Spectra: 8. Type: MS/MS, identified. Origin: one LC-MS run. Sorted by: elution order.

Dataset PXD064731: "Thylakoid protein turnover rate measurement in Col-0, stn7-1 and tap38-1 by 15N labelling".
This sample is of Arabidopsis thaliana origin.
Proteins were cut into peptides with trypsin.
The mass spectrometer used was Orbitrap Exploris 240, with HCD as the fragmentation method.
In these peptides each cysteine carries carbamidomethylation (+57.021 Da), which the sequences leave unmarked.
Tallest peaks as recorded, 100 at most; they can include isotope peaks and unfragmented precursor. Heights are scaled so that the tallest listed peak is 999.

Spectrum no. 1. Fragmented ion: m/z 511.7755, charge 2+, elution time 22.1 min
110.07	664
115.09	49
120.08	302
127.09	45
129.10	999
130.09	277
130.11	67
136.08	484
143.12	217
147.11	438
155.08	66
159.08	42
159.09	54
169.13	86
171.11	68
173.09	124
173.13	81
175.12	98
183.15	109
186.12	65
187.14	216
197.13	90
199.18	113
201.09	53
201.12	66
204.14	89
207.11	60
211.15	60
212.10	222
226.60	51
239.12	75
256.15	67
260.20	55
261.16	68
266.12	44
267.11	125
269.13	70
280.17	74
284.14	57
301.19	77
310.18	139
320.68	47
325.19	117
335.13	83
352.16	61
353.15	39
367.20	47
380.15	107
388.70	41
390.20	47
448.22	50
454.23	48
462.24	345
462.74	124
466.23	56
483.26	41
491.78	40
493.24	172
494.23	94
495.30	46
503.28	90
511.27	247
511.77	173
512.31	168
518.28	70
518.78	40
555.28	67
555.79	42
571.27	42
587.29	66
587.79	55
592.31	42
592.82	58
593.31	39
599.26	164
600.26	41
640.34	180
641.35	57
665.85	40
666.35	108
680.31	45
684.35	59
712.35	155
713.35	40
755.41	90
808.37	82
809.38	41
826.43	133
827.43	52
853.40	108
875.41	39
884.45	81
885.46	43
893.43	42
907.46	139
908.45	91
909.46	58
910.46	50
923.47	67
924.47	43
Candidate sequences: {"VPWHIEGGK": "almost certain, 99%"}
Assignments: 110.07 [H immonium] | 129.10 [y1-H2O+] | 130.09 [y1-NH3+] | 130.11 [y1-H2O+ 13C] | 147.11 [y1+] | 159.09 [W immonium] | 169.13 [a2+] | 186.12 [y2-H2O+] | 197.13 [b2+] | 204.14 [y2+] | 261.16 [y3+] | 320.68 [y6++] | 390.20 [y4+] | 462.24 [y8++] | 462.74 [y8++ 13C] | 503.28 [y5+] | 640.34 [y6+] | 641.35 [y6+ 13C] | 826.43 [y7+] | 827.43 [y7+ 13C] | 923.47 [y8+] | 924.47 [y8+ 13C]

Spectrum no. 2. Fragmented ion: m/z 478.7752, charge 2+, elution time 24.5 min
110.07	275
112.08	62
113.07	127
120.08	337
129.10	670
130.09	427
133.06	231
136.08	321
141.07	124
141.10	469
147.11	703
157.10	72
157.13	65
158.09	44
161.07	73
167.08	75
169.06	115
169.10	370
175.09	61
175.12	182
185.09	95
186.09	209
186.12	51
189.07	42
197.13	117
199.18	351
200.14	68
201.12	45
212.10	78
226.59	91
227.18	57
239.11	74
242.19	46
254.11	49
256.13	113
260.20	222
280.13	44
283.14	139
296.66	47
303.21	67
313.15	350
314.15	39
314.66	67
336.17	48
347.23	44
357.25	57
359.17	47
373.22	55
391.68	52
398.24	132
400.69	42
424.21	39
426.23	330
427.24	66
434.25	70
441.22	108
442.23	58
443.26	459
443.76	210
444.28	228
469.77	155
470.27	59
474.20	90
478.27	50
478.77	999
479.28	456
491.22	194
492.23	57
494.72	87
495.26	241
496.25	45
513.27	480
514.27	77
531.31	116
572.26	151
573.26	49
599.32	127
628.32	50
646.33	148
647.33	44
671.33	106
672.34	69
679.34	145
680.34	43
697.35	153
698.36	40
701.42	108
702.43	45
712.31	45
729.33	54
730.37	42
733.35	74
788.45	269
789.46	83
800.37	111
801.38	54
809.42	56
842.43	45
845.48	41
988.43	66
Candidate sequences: {"SPQIPSSIK": "almost certain, 98%"}
Assignments: 129.10 [y1-H2O+] | 130.09 [y1-NH3+] | 147.11 [y1+] | 157.10 [a2+] | 167.08 [b2-H2O+] | 185.09 [b2+] | 242.19 [y2-H2O+] | 260.20 [y2+] | 313.15 [b3+] | 314.15 [b3+ 13C] | 347.23 [y3+] | 398.24 [a4+] | 426.23 [b4+] | 427.24 [b4+ 13C] | 469.77 [precursor-H2O++] | 470.27 [precursor-H2O++ 13C] | 478.77 [precursor++] | 479.28 [precursor++ 13C] | 531.31 [y5+] | 679.34 [b7-H2O+] | 680.34 [b7-H2O+ 13C] | 697.35 [b7+] | 698.36 [b7+ 13C]

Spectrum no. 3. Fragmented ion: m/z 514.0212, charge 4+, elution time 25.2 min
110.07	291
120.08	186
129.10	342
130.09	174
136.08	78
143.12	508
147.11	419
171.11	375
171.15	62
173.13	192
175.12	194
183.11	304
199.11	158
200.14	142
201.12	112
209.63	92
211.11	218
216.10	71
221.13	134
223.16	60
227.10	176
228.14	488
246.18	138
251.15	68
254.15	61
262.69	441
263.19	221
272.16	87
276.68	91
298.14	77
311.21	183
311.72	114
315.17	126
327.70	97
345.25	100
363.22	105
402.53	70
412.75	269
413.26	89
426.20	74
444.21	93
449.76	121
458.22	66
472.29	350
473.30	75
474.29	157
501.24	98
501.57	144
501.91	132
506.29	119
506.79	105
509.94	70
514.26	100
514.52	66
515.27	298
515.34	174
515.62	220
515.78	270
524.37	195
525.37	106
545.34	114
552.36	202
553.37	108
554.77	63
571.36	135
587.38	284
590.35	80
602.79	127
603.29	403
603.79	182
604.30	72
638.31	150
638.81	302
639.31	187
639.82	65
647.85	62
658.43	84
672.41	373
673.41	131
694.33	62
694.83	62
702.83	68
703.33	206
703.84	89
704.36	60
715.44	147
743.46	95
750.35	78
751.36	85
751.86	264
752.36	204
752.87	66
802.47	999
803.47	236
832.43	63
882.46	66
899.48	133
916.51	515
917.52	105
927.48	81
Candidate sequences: {"RKPGLPEAPTNMLDDSRR": "highly likely, 90%"}
Assignments: 175.12 [y1+] | 209.63 [y3++] | 276.68 [b5++] | 501.24 [y13+++] | 501.57 [y13+++ 13C] | 501.91 [y13+++ 13C2] | 515.27 [y4-H2O+] | 524.37 [a5+] | 525.37 [a5+ 13C] | 552.36 [b5+] | 553.37 [b5+ 13C] | 602.79 [y10++] | 638.31 [y11++] | 702.83 [y12++] | 751.36 [y13++]

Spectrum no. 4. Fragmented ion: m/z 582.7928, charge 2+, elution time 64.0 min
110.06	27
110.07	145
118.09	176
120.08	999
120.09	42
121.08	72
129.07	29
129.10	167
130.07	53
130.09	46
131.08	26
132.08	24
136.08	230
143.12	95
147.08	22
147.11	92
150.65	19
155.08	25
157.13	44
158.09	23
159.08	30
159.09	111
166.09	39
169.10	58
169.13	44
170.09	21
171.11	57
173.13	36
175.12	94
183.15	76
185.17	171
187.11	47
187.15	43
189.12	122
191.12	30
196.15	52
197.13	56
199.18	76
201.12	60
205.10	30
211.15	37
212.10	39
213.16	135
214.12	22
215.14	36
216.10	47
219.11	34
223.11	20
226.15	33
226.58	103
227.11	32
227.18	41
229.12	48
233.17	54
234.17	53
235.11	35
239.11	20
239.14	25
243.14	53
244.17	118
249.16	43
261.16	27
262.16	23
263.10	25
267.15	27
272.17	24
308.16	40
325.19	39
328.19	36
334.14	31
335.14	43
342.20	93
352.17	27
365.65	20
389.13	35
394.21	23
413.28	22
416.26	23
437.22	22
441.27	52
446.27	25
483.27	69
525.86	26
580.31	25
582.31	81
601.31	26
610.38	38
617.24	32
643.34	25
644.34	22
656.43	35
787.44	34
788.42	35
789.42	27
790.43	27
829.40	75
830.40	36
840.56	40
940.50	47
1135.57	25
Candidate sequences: {"VLEVSDADFAV": "almost certain, 99%"}
Assignments: 118.09 [y1+] | 120.08 [F immonium] | 121.08 [F immonium 13C] | 171.11 [y2-H2O+] | 185.17 [a2+] | 189.12 [y2+] | 213.16 [b2+] | 334.14 [int ADF] | 342.20 [b3+] | 389.13 [int SDAD] | 413.28 [a4+] | 441.27 [b4+] | 643.34 [b6+] | 829.40 [b8+] | 830.40 [b8+ 13C]

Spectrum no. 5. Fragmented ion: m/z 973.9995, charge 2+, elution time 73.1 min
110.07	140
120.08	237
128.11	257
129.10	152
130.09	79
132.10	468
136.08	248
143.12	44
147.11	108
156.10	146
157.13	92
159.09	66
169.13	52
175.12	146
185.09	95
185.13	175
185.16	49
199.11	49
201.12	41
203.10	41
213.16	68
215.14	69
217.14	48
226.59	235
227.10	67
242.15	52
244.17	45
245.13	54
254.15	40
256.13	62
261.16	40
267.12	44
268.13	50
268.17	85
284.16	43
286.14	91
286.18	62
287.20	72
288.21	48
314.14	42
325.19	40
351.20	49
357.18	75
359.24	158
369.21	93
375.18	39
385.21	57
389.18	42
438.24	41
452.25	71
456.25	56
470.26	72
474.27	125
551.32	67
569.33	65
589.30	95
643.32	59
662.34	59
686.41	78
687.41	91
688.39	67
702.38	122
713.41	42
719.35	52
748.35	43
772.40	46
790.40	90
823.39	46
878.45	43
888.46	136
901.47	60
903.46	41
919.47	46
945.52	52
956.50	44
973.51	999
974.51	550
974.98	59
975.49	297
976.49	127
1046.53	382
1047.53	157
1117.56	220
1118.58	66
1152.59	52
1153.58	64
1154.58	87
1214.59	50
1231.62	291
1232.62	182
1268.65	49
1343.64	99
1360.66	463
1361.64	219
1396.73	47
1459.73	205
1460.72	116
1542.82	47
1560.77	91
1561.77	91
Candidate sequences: {"IATTTVENAASWIDDALR": "almost certain, 99%"}
Assignments: 157.13 [a2+] | 159.09 [W immonium] | 175.12 [y1+] | 185.13 [b2+] | 268.17 [b3-H2O+] | 286.18 [b3+] | 288.21 [y2+] | 359.24 [y3+] | 369.21 [b4-H2O+] | 470.26 [b5-H2O+] | 474.27 [y4+] | 569.33 [b6-H2O+] | 589.30 [y5+] | 702.38 [y6+] | 888.46 [y7+] | 901.47 [b9+] | 1046.53 [y9+] | 1047.53 [y9+ 13C] | 1117.56 [y10+] | 1214.59 [y11-NH3+] | 1231.62 [y11+] | 1232.62 [y11+ 13C] | 1343.64 [y12-NH3+] | 1360.66 [y12+] | 1459.73 [y13+] | 1560.77 [y14+] | 1561.77 [y14+ 13C]

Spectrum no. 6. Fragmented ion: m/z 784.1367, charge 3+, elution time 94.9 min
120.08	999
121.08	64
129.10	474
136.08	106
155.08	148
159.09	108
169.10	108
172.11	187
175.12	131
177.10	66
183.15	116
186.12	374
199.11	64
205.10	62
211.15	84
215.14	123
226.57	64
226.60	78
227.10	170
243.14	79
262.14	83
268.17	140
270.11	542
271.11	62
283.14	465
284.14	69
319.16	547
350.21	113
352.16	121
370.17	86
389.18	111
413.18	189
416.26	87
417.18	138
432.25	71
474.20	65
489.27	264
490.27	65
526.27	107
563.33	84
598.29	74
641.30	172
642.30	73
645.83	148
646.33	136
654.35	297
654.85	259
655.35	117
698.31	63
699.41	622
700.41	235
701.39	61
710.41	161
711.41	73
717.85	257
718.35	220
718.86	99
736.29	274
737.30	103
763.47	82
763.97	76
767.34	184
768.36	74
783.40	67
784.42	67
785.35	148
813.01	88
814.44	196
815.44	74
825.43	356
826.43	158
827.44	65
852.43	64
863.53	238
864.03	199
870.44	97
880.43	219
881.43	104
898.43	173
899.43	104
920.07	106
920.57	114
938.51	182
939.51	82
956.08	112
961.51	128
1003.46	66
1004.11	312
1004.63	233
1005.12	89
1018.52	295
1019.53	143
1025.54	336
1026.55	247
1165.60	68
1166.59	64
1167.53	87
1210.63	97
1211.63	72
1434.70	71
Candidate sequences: {"ELTPAITVLQLFLSSPRPVLR": "almost certain, 99%"}
Assignments: 120.08 [F immonium] | 121.08 [F immonium 13C] | 175.12 [y1+] | 215.14 [a2+] | 243.14 [b2+] | 763.47 [y13++] | 763.97 [y13++ 13C] | 813.01 [y14++] | 863.53 [y15++] | 920.07 [y16++] | 920.57 [y16++ 13C] | 1004.11 [y18++]

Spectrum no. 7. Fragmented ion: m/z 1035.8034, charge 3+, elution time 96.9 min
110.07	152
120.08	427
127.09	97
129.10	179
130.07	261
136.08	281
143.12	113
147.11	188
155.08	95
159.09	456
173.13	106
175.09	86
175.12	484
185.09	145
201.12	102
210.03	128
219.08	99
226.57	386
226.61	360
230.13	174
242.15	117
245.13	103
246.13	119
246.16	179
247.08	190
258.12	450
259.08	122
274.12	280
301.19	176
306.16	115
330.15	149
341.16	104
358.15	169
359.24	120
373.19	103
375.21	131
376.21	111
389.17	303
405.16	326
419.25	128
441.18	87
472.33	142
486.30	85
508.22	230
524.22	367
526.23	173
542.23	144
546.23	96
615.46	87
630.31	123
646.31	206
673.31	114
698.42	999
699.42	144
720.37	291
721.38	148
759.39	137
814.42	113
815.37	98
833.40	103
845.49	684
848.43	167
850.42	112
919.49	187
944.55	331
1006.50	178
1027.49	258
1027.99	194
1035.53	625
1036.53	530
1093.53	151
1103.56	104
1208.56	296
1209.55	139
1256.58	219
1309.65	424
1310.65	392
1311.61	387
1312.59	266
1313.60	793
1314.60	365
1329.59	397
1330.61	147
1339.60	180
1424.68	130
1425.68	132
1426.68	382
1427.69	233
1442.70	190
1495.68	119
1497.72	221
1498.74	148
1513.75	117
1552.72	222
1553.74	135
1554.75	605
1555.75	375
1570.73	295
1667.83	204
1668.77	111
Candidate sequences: {"[Gln->pyro-Glu]-QM[Oxidation]VTTFGM[Oxidation]SDIGPWSLMDSSAQSDVIMR": "highly likely, 85%", "[Gln->pyro-Glu]-QM[Oxidation]VTTFGMSDIGPWSLM[Oxidation]DSSAQSDVIMR": "less likely, 5%"}
Too few site-determining ions to place the modification firmly.
Assignments (first sequence): 120.08 [F immonium] | 159.09 [W immonium] | 175.12 [y1+] | 259.08 [b2+] | 306.16 [y2+] | 330.15 [a3+] | 358.15 [b3+] | 419.25 [y3+] | 441.18 [b4-H2O+] | 542.23 [b5-H2O+] | 720.37 [y6+] | 721.38 [y6+ 13C] | 848.43 [y7+] | 1006.50 [y9+] | 1093.53 [y10+] | 1208.56 [y11+] | 1339.60 [y12+]

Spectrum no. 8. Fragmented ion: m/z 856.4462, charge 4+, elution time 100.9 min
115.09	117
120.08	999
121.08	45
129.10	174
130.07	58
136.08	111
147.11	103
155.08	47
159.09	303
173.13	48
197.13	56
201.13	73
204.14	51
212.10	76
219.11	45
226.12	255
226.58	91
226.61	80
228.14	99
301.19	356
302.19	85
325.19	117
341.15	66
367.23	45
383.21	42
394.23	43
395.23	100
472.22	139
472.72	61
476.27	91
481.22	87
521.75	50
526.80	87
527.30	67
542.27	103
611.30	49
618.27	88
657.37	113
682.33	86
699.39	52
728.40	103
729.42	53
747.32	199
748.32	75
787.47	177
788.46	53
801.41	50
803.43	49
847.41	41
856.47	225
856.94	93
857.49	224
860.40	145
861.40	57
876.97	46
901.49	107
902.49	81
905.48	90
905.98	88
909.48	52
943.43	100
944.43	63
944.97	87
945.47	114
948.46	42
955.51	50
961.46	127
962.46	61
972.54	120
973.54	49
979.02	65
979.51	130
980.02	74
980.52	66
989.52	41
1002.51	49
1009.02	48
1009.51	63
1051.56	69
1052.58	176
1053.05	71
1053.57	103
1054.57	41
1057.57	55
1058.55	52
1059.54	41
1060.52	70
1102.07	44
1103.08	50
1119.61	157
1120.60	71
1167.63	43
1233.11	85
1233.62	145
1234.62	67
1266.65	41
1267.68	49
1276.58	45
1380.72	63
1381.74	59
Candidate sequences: {"[Gln->pyro-Glu]-QLAVM[Oxidation]SAFLGPDQAATEQLLATDPQVAPWVQK": "highly likely, 90%"}
Assignments: 120.08 [F immonium] | 121.08 [F immonium 13C] | 129.10 [y1-H2O+] | 147.11 [y1+] | 159.09 [W immonium] | 197.13 [a2+] | 325.19 [int PQV] | 341.15 [int PDQ] | 367.23 [a4+] | 383.21 [int PWV] | 395.23 [b4+] | 526.80 [y9++] | 527.30 [y9++ 13C] | 542.27 [b5+] | 657.37 [y5+] | 682.33 [b7-H2O+] | 728.40 [y6+] | 847.41 [b8+] | 989.52 [y18-NH3++] | 1052.58 [y9+] | 1167.63 [y10+]